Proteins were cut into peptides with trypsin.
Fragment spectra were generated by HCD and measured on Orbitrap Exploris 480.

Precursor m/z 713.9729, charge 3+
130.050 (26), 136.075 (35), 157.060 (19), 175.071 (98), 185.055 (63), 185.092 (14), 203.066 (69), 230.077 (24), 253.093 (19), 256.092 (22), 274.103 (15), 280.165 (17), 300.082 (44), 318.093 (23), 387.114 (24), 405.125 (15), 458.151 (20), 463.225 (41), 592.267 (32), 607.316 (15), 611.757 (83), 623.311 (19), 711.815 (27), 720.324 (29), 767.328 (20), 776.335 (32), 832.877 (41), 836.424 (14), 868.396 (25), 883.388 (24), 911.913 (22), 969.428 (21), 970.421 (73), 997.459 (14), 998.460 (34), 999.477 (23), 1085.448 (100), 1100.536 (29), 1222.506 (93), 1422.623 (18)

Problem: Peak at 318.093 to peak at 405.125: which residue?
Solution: Delta = 87.032; match: serine (S) (residue mass 87.032).

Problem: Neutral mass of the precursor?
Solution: From (m/z − 1.00728) × 3 we get 2138.897 Da.

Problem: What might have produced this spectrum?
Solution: DSDSALESIHDSYQESSNR
Posterior probability: 99%

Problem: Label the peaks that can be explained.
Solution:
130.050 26 none
136.075 35 immonium Y
157.060 19 none
175.071 98 a2
185.055 63 b2-H2O
185.092 14 none
203.066 69 b2
230.077 24 none
253.093 19 int HD
256.092 22 int DSA-H2O
274.103 15 int DSA
280.165 17 none
300.082 44 b3-H2O
318.093 23 b3
387.114 24 b4-H2O
405.125 15 b4
458.151 20 b5-H2O
463.225 41 y4
592.267 32 y5
607.316 15 none
611.757 83 y10²⁺
623.311 19 none
711.815 27 y12²⁺
720.324 29 y6
767.328 20 y13-H2O²⁺
776.335 32 y13²⁺
832.877 41 y14²⁺
836.424 14 none
868.396 25 y15²⁺
883.388 24 y7
911.913 22 y16²⁺
969.428 21 y17²⁺
970.421 73 y8
997.459 14 none
998.460 34 none
999.477 23 none
1085.448 100 y9
1100.536 29 none
1222.506 93 y10
1422.623 18 y12

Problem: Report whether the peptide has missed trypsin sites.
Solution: Missed cleavages: none.